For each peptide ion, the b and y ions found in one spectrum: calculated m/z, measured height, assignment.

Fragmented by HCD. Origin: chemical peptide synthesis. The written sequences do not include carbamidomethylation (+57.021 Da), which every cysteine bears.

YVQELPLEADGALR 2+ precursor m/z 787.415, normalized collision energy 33
175.119/5 (y1+), 263.139/8 (b2+), 288.203/1 (y2+), 359.240/1 (y3+), 391.198/14 (b3+), 416.262/22 (y4+), 471.256/6 (y9++), 520.240/16 (b4+), 527.798/2 (y10++), 531.289/3 (y5+)
602.326/9 (y6+), 633.324/2 (b5+), 730.377/1 (b6+), 731.368/6 (y7+), 843.461/1 (b7+), 844.452/4 (y8+), 941.505/100 (y9+), 1054.589/13 (y10+), 1183.632/10 (y11+), 1311.690/6 (y12+)
1410.759/1 (y13+)

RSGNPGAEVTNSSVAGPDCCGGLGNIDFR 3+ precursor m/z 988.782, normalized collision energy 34
175.119/26 (y1+), 322.187/100 (y2+), 415.205/39 (b4+), 434.717/8 (b9++), 437.214/19 (y3+), 485.241/16 (b10++), 550.298/12 (y4+), 585.779/11 (b12++), 629.295/9 (b13++), 640.316/26 (b7+)
664.341/8 (y5+), 721.363/35 (y6+), 769.359/50 (b8+), 834.447/9 (y7+), 868.427/32 (b9+), 891.468/10 (y8+), 948.490/45 (y9+), 969.475/16 (b10+), 1108.520/18 (y10+), 1257.582/14 (b13+)
1268.551/15 (y11+), 1356.650/11 (b14+), 1427.687/20 (b15+), 1480.631/18 (y13+), 1484.709/12 (b16+), 1537.652/27 (y14+), 1608.689/22 (y15+)

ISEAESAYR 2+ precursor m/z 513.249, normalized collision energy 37
175.119/20 (y1+), 201.123/17 (b2+), 248.629/1 (y4++), 330.166/2 (b3+), 338.182/8 (y2+), 401.203/1 (b4+), 409.219/9 (y3+), 496.251/48 (y4+), 625.294/30 (y5+), 696.331/61 (y6+)
825.374/51 (y7+), 912.406/100 (y8+)

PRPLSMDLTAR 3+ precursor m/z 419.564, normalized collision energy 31
175.119/44 (y1+), 232.653/2 (b4++), 246.156/22 (y2+), 254.161/41 (b2+), 276.169/11 (b5++), 347.204/86 (y3+), 399.202/12 (b7++), 460.288/71 (y4+), 464.298/28 (b4+), 551.330/70 (b5+)
575.315/100 (y5+), 580.316/3 (y10++), 682.370/11 (b6+), 706.355/18 (y6+), 793.387/9 (y7+), 797.397/55 (b7+)

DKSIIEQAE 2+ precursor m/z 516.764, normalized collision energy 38
148.060/100 (y1+), 219.098/54 (y2+), 244.129/21 (b2+), 279.168/2 (b5++), 331.161/15 (b3+), 343.690/5 (b6++), 347.156/3 (y3+), 444.245/30 (b4+), 476.199/1 (y4+), 557.329/20 (b5+)
686.372/11 (b6+), 814.430/6 (b7+), 885.468/1 (b8+)

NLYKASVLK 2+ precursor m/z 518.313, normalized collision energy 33
147.113/72 (y1+), 228.134/51 (b2+), 260.197/32 (y2+), 323.218/3 (y6++), 359.265/7 (y3+), 391.198/25 (b3+), 404.750/20 (y7++), 446.297/20 (y4+), 461.292/18 (y8++), 517.334/57 (y5+)
519.293/2 (b4+), 590.330/9 (b5+), 645.429/57 (y6+), 677.362/13 (b6+), 776.430/9 (b7+), 808.493/100 (y7+), 889.514/3 (b8+), 921.577/4 (y8+)

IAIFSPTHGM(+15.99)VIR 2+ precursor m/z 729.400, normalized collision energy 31
175.119/30 (y1+), 185.128/72 (b2+), 288.203/6 (y2+), 298.213/49 (b3+), 364.697/7 (y6++), 387.271/5 (y3+), 445.281/7 (b4+), 463.747/49 (y8++), 507.263/54 (y9++), 532.313/11 (b5+)
580.798/56 (y10++), 591.328/21 (y5+), 637.340/47 (y11++), 672.858/37 (y12++), 728.387/16 (y6+), 829.435/9 (y7+), 926.488/100 (y8+), 1013.520/60 (y9+), 1160.588/54 (y10+), 1273.672/7 (y11+)

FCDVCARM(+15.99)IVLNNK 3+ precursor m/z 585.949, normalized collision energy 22
147.113/1 (y1+), 261.156/1 (y2+), 308.106/26 (b2+), 375.199/1 (y3+), 423.133/7 (b3+), 424.239/1 (y7++), 455.189/1 (b7++), 488.283/3 (y4+), 502.289/2 (y8++), 522.202/2 (b4+)
528.707/3 (b8++), 537.808/4 (y9++), 587.351/3 (y5+), 617.823/16 (y10++), 634.783/2 (b10++), 667.358/15 (y11++), 682.232/1 (b5+), 691.325/1 (b11++), 700.435/1 (y6+), 724.871/100 (y12++)
748.346/1 (b12++), 753.269/1 (b6+), 804.886/29 (y13++), 1056.406/1 (b8+), 1169.490/1 (b9+)

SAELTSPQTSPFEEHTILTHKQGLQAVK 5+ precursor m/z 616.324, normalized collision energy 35
147.113/63 (y1+), 159.076/100 (b2+), 246.181/22 (y2+), 288.119/71 (b3+), 317.218/22 (y3+), 401.203/15 (b4+), 436.272/7 (y8++), 445.277/13 (y4+), 502.251/8 (b5+), 504.801/12 (y9++)
555.325/11 (y10++), 558.361/6 (y5+), 568.325/4 (y15+++), 589.283/16 (b6+), 611.867/11 (y11++), 615.382/30 (y6+), 660.362/14 (y17+++), 668.409/8 (y12++), 692.713/32 (y18+++), 718.933/17 (y13++)
721.723/10 (y19+++), 743.441/30 (y7+), 787.462/14 (y14++), 851.984/10 (y15++), 871.536/31 (y8+), 916.505/24 (y16++), 990.039/14 (y17++), 1008.595/18 (y9+), 1038.565/15 (y18++), 1109.643/20 (y10+)
1222.727/15 (y11+), 1335.811/12 (y12+), 1436.858/4 (y13+)

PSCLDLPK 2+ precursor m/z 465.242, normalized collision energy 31
147.113/15 (y1+), 185.092/20 (b2+), 244.166/100 (y2+), 345.123/12 (b3+), 357.250/31 (y3+), 373.199/2 (y6++), 416.715/1 (y7++), 458.207/5 (b4+), 472.277/13 (y4+), 573.234/45 (b5+)
585.361/15 (y5+), 686.318/12 (b6+), 745.391/37 (y6+), 783.371/1 (b7+), 832.423/90 (y7+)